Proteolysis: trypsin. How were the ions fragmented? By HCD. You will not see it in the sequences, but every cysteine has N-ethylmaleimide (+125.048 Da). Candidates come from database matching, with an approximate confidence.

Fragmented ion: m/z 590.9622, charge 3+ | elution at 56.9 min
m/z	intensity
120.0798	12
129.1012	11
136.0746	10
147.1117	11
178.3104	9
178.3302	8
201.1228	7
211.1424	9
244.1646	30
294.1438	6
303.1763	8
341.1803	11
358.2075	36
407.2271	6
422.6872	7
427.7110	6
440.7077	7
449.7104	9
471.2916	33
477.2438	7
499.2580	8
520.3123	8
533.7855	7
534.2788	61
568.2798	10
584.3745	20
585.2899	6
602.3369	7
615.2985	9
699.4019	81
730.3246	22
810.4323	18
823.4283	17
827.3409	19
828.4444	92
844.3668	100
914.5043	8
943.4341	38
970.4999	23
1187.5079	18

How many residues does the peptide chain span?
It has 15 residues.

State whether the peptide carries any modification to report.
The answer is no.

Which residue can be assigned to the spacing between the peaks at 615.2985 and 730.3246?
Delta = 115.0261; match: aspartate (D) (residue mass 115.0269).

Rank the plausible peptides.
KLEEDDNVEDLINPK (confidence 99%)

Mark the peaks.
147.11 y(1), 244.16 y(2), 358.21 y(3), 471.29 y(4), 584.37 y(5), 699.40 y(6), 828.44 y(7), 615.30 b(5), 730.32 b(6), 844.37 b(7), 422.69 b(7)++, 943.43 b(8), 1187.51 b(10), 129.10 y(1)-H2O, 341.18 y(3)-NH3, 810.43 y(7)-H2O, 827.34 b(7)-NH3, 585.29 prec-NH3+++

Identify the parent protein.
glutamate--tRNA ligase (Rt10032_c15g5580, A0A511KMG1, Rhodotorula toruloides), residues 665 to 679 (not unique: other genes encoding it, 1).

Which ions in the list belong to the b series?
b5, b6, b7, b8 and b10.

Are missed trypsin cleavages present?
1, after K1.

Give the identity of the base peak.
Identity of m/z 844.3668: b(7) - the first 7 residues (KLEEDDN), charge 1+.